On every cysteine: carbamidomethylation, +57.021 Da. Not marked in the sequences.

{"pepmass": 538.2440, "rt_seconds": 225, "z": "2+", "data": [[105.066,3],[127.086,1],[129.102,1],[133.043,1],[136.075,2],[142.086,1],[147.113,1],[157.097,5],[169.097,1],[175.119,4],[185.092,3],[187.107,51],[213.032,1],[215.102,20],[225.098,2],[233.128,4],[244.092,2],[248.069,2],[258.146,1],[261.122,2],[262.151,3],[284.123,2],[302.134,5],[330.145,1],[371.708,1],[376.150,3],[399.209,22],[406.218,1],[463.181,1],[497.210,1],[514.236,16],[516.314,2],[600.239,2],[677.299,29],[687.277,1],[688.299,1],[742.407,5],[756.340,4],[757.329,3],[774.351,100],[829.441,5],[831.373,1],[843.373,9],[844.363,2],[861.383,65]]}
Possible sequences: {"DVSPYDHSR": "99%"}
Modified residues: none | Calculated monoisotopic mass: 1074.4730 Da | Precursor error: +0.4 ppm | Explained intensity: 91% | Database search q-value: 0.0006 | Neutral mass: 1074.473 Da
Annotated peaks: 175.119 y1, 262.151 y2, 399.209 y3, 514.236 y4, 677.299 y5, 774.351 y6, 861.383 y7, 215.102 b2, 302.134 b3, 497.210 y4-NH3, 330.145 y5-H2O++, 756.340 y6-H2O, 757.329 y6-NH3, 843.373 y7-H2O, 844.363 y7-NH3, 284.123 b3-H2O, 187.107 a2, 157.097 internal SP-CO, 185.092 internal SP, 225.098 internal HS, 233.128 internal PY-CO, 261.122 internal PY, 376.150 internal PYD, 463.181 internal SPYD, 600.239 internal PYDHS, 136.075 imm. Y

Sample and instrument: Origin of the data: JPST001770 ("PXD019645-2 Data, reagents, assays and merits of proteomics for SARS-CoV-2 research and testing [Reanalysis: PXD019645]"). The protease used was trypsin. Measurements were performed with Orbitrap Fusion Lumos as the instrument.